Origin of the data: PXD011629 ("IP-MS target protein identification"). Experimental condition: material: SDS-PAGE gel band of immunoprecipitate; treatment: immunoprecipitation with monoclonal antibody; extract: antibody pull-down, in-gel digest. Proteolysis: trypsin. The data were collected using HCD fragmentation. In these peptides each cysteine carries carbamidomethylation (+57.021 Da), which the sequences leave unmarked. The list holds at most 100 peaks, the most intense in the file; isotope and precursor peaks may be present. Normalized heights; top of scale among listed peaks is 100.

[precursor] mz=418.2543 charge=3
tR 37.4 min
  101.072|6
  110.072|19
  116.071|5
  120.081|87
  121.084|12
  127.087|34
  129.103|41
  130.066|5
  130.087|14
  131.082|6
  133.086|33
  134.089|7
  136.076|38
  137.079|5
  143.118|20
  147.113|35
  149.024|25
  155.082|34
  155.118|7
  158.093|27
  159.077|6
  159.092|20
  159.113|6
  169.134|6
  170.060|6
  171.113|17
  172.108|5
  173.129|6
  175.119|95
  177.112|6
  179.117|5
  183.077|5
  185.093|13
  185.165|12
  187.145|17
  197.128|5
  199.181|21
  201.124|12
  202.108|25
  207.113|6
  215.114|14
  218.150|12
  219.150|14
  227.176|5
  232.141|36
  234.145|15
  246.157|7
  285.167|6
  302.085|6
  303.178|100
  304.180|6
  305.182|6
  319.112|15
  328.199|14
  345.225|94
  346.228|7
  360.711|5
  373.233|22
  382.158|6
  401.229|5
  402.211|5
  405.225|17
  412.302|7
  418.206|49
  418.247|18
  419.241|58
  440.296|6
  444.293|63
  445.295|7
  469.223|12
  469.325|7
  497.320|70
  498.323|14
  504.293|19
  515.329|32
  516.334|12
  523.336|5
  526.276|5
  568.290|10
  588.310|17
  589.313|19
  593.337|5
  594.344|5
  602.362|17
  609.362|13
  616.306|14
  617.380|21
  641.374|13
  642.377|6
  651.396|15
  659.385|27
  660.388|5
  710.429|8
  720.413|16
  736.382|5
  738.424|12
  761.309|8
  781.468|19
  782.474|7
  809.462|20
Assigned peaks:
127.087	b2-17^2
158.093	y1-17
175.119	y1
215.114	y2-17
232.141	y2
328.199	y3-17
345.225	y3
346.228	y3 M+1
360.711	b8-18^2
412.302	a4
440.296	b4
444.293	y4
445.295	y4 M+1
469.325	a5
497.320	b5
498.323	b5 M+1
515.329	y5
516.334	y5 M+1
602.362	y6
641.374	y7-18
642.377	y7-18 M+1
651.396	b7
659.385	y7
660.388	y7 M+1
710.429	a8
720.413	b8-18
738.424	b8
781.468	a9
782.474	a9 M+1
809.462	b9
Shortlist: {"LRGLGPGSAVLGR": "99%"}
Molecular formula: C54H97N19O15 | Monoisotopic mass: 1251.7412 Da | Precursor mass error: -0.1 ppm | Explained intensity: 39% | Bond coverage: 9 of 12 | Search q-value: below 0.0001 | Protein's organism: Homo sapiens | Residues the ladder does not order: L1-L4